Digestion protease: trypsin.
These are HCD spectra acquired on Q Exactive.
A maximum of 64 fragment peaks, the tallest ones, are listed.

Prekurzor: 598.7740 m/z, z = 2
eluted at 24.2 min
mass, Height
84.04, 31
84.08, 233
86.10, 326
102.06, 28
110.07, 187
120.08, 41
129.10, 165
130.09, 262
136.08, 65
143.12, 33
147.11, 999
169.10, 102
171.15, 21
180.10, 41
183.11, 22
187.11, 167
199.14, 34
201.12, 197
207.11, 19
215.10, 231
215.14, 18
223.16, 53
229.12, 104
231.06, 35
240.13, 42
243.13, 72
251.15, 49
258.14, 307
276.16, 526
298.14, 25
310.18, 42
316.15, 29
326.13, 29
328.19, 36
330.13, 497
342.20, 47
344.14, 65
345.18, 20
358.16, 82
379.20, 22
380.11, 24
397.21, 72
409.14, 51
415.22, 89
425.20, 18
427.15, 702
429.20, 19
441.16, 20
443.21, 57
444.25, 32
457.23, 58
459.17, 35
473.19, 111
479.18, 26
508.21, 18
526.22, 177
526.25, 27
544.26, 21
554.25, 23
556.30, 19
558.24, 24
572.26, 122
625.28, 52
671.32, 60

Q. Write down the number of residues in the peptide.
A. Number of residues: 10.

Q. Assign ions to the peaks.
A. 147.11: y1 +K; 276.16: y2 +E; 427.15: y3 +C(+47.98); 526.22: y4 +V; 625.28: y5 +V; 215.10: b2 +VD; 330.13: b3 +D; 443.21: b4 +I; 572.26: b5 +E; 671.32: b6 +V; 129.10: y1-H2O; 130.09: y1-NH3; 258.14: y2-H2O; 409.14: y3-H2O; 508.21: y4-H2O; 425.20: b4-H2O; 554.25: b5-H2O; 187.11: a2; 415.22: a4; 544.26: a5; 171.15: internal-VV-CO; 199.14: internal-VV; 201.12: internal-DI-CO; 215.14: internal-IE-CO; 229.12: internal-DI; 231.06: internal-DD; 243.13: internal-IE; 310.18: internal-EVV-H2O; 328.19: internal-EVV; 342.20: internal-IEV; 344.14: internal-DDI; 358.16: internal-DIE; 380.11: internal-VC(+47.98)E; 457.23: internal-DIEV; 473.19: internal-DDIE; 479.18: internal-EVVC(+47.98); 84.04: Imm-E-H2O; 84.08: Imm-K-NH3; 86.10: Imm-L/I; 102.06: Imm-E

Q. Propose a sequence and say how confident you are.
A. VDDIEVVC(+47.98)EK
Certainty: 0.90
Alternative assignments: nothing close

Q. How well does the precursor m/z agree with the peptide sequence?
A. A theoretical m/z of 598.7712 puts the error at +4.7 ppm.

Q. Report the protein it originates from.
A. Pyruvate flavodoxin/ferredoxin oxidoreductase domain protein (Cthe_2392, A3DI15, Acetivibrio thermocellus), residues 364 to 373.

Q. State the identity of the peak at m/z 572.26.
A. The m/z 572.26 peak is b5, meaning the first 5 residues (VDDIE), charge 1+.

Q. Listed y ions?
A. y1, y2, y3, y4 and y5.